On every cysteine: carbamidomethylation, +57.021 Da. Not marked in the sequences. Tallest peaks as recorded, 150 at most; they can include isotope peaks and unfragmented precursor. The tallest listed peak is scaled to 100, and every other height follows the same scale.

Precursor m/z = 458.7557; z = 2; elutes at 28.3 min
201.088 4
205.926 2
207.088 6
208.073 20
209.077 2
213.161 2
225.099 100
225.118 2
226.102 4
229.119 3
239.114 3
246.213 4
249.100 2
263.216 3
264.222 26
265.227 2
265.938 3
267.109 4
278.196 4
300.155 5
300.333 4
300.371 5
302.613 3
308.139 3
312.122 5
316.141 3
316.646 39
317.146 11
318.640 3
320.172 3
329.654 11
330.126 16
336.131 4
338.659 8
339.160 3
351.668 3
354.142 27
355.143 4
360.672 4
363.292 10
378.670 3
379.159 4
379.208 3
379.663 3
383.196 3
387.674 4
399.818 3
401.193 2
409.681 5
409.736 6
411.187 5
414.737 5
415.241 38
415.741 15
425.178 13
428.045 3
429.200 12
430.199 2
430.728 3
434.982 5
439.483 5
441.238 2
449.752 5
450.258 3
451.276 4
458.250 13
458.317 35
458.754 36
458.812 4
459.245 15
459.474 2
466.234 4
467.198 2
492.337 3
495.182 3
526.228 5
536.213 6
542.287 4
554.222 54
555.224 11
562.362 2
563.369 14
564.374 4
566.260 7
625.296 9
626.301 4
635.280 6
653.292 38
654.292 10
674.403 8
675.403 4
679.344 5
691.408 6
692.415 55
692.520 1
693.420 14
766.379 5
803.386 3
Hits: {"SHEAEVLK(+4.03)": "99%"}
Modified residues: a SILAC label on K8 | Calculated monoisotopic mass: 915.4964 Da | Matched intensity: 63% | Bonds covered: 7 of 7 | From protein: Stathmin (STMN1, P16949) | Residues: 63-70 | Observed mass: 915.497 Da
Peak labels: 201.088 int(EA); 207.088 b2-H2O; 213.161 int(VL); 225.099 b2; 226.102 b2 iso1; 229.119 int(EV); 239.114 int(HE-CO); 246.213 y2-H2O; 249.100 int(HE-H2O); 264.222 y2; 265.227 y2 iso1; 267.109 int(HE); 300.155 int(AEV); 336.131 b3-H2O; 354.142 b3; 355.143 b3 iso1; 363.292 y3; 415.241 y7^2+; 415.741 y7^2+ iso1; 425.178 b4; 429.200 int(EAEV); 449.752 prec-H2O^2+; 458.754 prec^2+; 492.337 y4; 526.228 a5; 536.213 b5-H2O; 554.222 b5; 555.224 b5 iso1; 563.369 y5; 564.374 y5 iso1; 625.296 a6; 626.301 a6 iso1; 635.280 b6-H2O; 653.292 b6; 654.292 b6 iso1; 674.403 y6-H2O; 675.403 y6-H2O iso1; 692.415 y6; 693.420 y6 iso1; 766.379 b7

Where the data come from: Sample origin: Homo sapiens. Conditions of this sample: strain: Jurkat (CD22BBz CAR clone) co-incubated with NALM6; material: cells; time: 15 min co-incubation; extract: phosphopeptides (TiO2 and Fe-NTA enrichment); fraction: high pH fraction 11. For digestion, trypsin was used. Peptides were fragmented with HCD and the spectra were recorded on Q Exactive HF-X.